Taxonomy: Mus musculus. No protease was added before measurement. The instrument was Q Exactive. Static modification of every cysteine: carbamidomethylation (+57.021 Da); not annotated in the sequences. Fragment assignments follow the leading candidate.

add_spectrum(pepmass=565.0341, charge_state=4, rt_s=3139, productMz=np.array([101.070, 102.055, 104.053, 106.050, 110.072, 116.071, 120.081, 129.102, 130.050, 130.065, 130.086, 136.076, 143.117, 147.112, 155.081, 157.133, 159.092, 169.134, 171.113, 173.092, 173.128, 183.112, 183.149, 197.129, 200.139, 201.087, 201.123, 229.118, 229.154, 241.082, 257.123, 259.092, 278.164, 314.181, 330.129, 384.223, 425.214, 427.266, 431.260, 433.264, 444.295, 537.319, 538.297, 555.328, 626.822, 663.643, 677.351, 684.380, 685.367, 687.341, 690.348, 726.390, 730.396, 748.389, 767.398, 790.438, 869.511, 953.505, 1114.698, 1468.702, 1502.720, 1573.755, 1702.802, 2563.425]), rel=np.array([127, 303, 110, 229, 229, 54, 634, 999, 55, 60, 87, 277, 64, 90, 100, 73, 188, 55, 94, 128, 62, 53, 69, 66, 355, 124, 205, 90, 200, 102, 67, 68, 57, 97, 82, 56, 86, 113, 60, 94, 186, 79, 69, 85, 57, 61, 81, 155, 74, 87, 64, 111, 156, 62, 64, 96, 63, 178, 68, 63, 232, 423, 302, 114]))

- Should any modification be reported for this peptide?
  No, nothing to report.

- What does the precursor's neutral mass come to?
  Multiplying (m/z − 1.00728) by 4 gives a neutral mass of 2256.107 Da.

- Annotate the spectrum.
  * 106.050 = y1 +S
* 767.398 = y7
* 687.341 = y11++
* 1502.720 = y12 +E
* 1573.755 = y13 +A
* 1702.802 = y14 +E
* 200.139 = b2 +AK
* 314.181 = b3 +N
* 427.266 = b4 +L
* 555.328 = b5 +Q
* 278.164 = b5++
* 684.380 = b6 +E
* 201.123 = y2-H2O
* 183.112 = b2-NH3
* 537.319 = b5-H2O
* 538.297 = b5-NH3
* 173.092 = internal-EA-CO
* 201.087 = internal-EA
* 229.118 = internal-DL
* 241.082 = internal-EE-H2O
* 259.092 = internal-EE
* 330.129 = internal-EAE
* 101.070 = Q immonium
* 102.055 = E immonium
* 120.081 = F immonium
* 136.076 = Y immonium
* 159.092 = W immonium

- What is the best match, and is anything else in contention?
  AKNLQEAEEWYKSKFADLS
Assignment confidence: 99%

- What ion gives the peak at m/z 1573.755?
  Ion y13 is the peak at m/z 1573.755: the last 13 residues (AEEWYKSKFADLS), charge 1+.

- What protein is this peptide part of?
  Vimentin (Vim, P20152), residues 281 to 299.

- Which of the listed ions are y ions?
  y1, y7, y11, y12, y13 and y14.

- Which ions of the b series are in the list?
  b2, b3, b4, b5 and b6.